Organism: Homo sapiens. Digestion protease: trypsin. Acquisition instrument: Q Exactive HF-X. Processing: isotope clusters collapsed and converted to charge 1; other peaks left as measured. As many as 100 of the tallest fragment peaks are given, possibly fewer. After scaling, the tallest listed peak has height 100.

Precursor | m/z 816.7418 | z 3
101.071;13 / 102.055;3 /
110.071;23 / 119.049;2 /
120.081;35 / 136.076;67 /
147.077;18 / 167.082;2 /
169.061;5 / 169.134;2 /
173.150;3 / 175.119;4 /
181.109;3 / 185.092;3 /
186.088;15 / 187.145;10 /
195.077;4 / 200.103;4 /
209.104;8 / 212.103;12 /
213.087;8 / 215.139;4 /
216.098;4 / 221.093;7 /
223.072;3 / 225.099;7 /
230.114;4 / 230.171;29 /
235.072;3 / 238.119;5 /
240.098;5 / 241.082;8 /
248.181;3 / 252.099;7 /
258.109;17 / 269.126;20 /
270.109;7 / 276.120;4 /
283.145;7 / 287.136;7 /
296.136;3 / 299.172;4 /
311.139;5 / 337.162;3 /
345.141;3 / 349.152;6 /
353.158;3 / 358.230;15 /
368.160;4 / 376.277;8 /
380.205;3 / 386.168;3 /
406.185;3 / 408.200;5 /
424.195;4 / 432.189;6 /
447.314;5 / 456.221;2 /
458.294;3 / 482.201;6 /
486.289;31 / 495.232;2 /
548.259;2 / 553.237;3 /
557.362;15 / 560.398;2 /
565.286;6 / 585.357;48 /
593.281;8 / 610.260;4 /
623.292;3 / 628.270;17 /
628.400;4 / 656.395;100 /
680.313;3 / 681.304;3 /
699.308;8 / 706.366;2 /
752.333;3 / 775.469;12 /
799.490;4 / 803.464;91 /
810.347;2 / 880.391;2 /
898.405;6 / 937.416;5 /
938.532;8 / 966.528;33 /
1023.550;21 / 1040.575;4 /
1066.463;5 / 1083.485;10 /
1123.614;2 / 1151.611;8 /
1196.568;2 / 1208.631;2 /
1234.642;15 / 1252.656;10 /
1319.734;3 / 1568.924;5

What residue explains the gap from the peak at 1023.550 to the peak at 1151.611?
Difference 128.061, in line with glutamine (Q) (residue mass 128.059).

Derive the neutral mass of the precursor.
Taking the proton mass 1.00728 off the m/z and then multiplying by 3 gives 2447.204 Da.

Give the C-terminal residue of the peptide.
Glutamine, symbol Q.

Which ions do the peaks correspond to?
| m/z | ion |
|---|---|
| 147.077 | y(1)+ |
| 276.120 | y(2)+ |
| 628.270 | y(5)+ |
| 699.308 | y(6)+ |
| 898.405 | y(8)+ |
| 1083.485 | y(10)+ |
| 1196.568 | y(11)+ |
| 358.230 | b(1)+ |
| 486.289 | b(2)+ |
| 585.357 | b(3)+ |
| 656.395 | b(4)+ |
| 803.464 | b(5)+ |
| 966.528 | b(6)+ |
| 1023.550 | b(7)+ |
| 1151.611 | b(8)+ |
| 1252.656 | b(9)+ |
| 258.109 | y(2)-H2O+ |
| 386.168 | y(3)-H2O+ |
| 610.260 | y(5)-H2O+ |
| 810.347 | y(7)-NH3+ |
| 880.391 | y(8)-H2O+ |
| 1066.463 | y(10)-NH3+ |
| 1234.642 | b(9)-H2O+ |
| 458.294 | a(2)+ |
| 557.362 | a(3)+ |
| 628.400 | a(4)+ |
| 775.469 | a(5)+ |
| 938.532 | a(6)+ |
| 1123.614 | a(8)+ |
| 181.109 | int(AH-CO) |
| 186.088 | int(GQ) |
| 187.145 | int(TL-CO) |
| 200.103 | int(QA) |
| 209.104 | int(AH) |
| 212.103 | int(QT-H2O) |
| 215.139 | int(TL) |
| 216.098 | int(SQ) |
| 221.093 | int(YG) |
| 225.099 | int(HS) |
| 230.114 | int(QT) |
| 269.126 | int(GQT-H2O) |
| 283.145 | int(FY-CO) |
| 287.136 | int(GQT) |
| 296.136 | int(AHS) |
| 299.172 | int(QVA) |
| 311.139 | int(FY) |
| 337.162 | int(QAH) |
| 345.141 | int(SQE) |
| 349.152 | int(YGQ) |
| 353.158 | int(HSQ) |
| 368.160 | int(FYG) |
| 408.200 | int(AQAH) |
| 424.195 | int(QAHS) |
| 482.201 | int(HSQE) |
| 101.071 | immonium Q |
| 102.055 | immonium E |
| 110.071 | immonium H |
| 120.081 | immonium F |
| 136.076 | immonium Y |
| 230.171 | intact tag |

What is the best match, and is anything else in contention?
(+229.16)-QQVAFYGQTLGQAQAHSQEQ - high

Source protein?
Far upstream element-binding protein 3 (FUBP3, Q96I24), residues 553 to 572.

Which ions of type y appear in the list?
y1, y2, y5, y6, y8, y10 and y11.

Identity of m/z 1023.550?
It is b(7)+ at m/z 1023.550: the first 7 residues (QQVAFYG), charge 1+.

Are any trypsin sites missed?
No missed sites.